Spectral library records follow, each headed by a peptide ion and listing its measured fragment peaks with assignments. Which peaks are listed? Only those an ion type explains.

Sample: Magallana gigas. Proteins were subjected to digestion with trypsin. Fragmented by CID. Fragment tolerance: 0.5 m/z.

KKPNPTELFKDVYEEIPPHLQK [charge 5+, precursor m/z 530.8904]
Ion at 333.87, int. 12 (b6++) / Ion at 360.37, int. 100 (y6++) / Ion at 398.19, int. 10 (b7++) / Ion at 416.89, int. 22 (y7++) / Ion at 455.04, int. 8 (b8++) /
Ion at 466.94, int. 7 (b12+++) / Ion at 521.13, int. 23 (b13+++) / Ion at 564.33, int. 36 (b14+++) / Ion at 581.95, int. 7 (y14+++) / Ion at 592.42, int. 9 (b10++) /
Ion at 607.23, int. 86 (b15+++) / Ion at 619.52, int. 23 (y15+++) / Ion at 622.40, int. 28 (y5) / Ion at 623.38, int. 10 (y5 isotope) / Ion at 644.93, int. 13 (b16+++) /
Ion at 662.60, int. 48 (y16+++) / Ion at 699.35, int. 8 (b12++) / Ion at 719.44, int. 76 (y6) / Ion at 720.46, int. 28 (y6 isotope) / Ion at 781.23, int. 8 (b13++) /
Ion at 845.62, int. 21 (b14++) / Ion at 910.18, int. 54 (b15++)
Reliability: 0.99

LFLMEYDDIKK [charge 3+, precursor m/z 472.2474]
Ion at 233.17, int. 12 (a2) / Ion at 258.18, int. 3 (y2-NH3) / Ion at 261.19, int. 8 (b2) / Ion at 374.38, int. 3 (b3) / Ion at 521.39, int. 11 (y8++) /
Ion at 577.96, int. 100 (y9++) / Ion at 651.47, int. 20 (y10++) / Ion at 910.41, int. 1 (y7)
Reliability: 0.99